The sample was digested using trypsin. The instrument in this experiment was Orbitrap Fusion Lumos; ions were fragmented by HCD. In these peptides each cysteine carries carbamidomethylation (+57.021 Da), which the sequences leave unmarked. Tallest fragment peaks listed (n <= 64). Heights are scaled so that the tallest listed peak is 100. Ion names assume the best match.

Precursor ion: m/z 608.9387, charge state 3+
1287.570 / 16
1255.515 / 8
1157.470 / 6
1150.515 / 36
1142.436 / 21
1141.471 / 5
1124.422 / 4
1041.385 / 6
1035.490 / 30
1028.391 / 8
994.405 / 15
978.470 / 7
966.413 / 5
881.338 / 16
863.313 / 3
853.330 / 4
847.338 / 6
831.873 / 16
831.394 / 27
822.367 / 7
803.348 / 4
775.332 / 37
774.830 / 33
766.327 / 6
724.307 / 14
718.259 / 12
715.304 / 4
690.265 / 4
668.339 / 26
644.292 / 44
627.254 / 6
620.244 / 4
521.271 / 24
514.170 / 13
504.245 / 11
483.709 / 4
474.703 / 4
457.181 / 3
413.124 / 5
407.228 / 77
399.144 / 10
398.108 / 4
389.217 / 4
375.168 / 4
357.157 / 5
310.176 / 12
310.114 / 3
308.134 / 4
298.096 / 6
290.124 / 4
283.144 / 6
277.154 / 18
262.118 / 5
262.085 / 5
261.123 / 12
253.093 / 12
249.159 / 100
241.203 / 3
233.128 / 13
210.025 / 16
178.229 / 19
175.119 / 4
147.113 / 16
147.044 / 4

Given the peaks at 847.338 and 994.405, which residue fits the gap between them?
A difference of 147.067 is observed; it matches phenylalanine (F), residue mass 147.068.

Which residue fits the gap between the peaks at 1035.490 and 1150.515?
It works out to 115.025, which fits aspartate (D) (residue mass 115.027).

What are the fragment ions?
249.159 is a2; 407.228 is y3; 644.292 is y10²⁺; 775.332 is y12²⁺+i; 1150.515 is y9; 774.830 is y12²⁺; 1035.490 is y8; 831.394 is y6; 668.339 is y5; 521.271 is y4; 277.154 is b2; 147.113 is y1; 1287.570 is y10; 994.405 is b8; 724.307 is y11²⁺; 233.128 is int(PY-CO); 514.170 is int(TCHD); 310.176 is y2; 253.093 is int(HD); 261.123 is int(PY); 504.245 is y4-NH3; 399.144 is int(TCH); 978.470 is y7; 822.367 is y13-H2O²⁺; 847.338 is b7; 298.096 is int(CH); 1157.470 is b9; 413.124 is int(CHD); 966.413 is a8; 357.157 is int(LTC-H2O); 262.085 is int(TC); 262.118 is int(FN); 375.168 is int(LTC); 389.217 is y3-H2O; 715.304 is y11-H2O²⁺; 457.181 is int(HDGF); 310.114 is int(HDG)

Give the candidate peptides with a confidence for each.
YLTCHDGFYFNPYK
Confidence: 0.99

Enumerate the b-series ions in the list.
b2, b7, b8 and b9.